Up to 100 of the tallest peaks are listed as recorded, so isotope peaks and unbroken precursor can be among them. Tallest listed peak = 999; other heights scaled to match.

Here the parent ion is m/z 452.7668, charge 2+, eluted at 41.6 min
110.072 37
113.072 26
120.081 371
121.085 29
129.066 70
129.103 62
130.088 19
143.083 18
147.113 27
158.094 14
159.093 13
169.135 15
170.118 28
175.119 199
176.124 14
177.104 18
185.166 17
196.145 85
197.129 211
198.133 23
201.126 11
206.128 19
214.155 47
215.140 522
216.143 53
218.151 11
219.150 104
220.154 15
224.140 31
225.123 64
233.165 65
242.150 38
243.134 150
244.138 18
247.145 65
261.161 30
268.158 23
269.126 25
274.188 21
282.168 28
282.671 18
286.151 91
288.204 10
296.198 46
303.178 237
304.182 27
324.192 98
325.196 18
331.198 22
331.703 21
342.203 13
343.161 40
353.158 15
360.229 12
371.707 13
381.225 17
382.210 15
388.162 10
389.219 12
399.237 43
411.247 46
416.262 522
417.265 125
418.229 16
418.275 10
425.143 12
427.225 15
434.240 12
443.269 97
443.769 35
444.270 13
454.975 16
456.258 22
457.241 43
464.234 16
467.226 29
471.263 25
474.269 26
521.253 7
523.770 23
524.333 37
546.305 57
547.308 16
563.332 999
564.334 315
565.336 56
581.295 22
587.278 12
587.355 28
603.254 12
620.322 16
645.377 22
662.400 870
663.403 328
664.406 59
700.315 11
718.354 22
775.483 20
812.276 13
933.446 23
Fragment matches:
ion	m/z
immonium F	120.08
immonium F 13C	121.09
y1-NH3	158.09
y1	175.12
y1 13C	176.12
internal-LQ-CO	214.16
a2	215.14
a2 13C	216.14
internal-VF-CO	219.15
internal-VF-CO 13C	220.15
b2-H2O	225.12
internal-FL-CO	233.17
internal-LQ	242.15
b2	243.13
b2 13C	244.14
internal-VF	247.15
internal-FL	261.16
y4²⁺	282.17
y4²⁺ 13C	282.67
y2-NH3	286.15
y2	303.18
y2 13C	304.18
b3-H2O	324.19
b3-H2O 13C	325.20
y5²⁺	331.70
b3	342.20
internal-IVF	360.23
internal-FLQ	389.22
y3-NH3	399.24
y3	416.26
y3 13C	417.27
b4-H2O	471.26
y4-NH3	546.31
y4-NH3 13C	547.31
y4	563.33
y4 13C	564.33
y4 13C2	565.34
y5-NH3	645.38
y5	662.40
y5 13C	663.40
y5 13C2	664.41
y6	775.48
Best match: Q[Deamidated]IVFLQR, high
Modified residues: deamidation on Q1; Formula: C42H69N11O11; Calculated monoisotopic mass: 903.5178 Da; Mass error: +1.4 ppm; Bond coverage: 6 of 6; Measured neutral mass: 903.519 Da; Order not shown by the fragments: none

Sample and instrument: Origin (species): Homo sapiens. The peptides come from proteins digested with trypsin. Tandem mass spectra were obtained by HCD.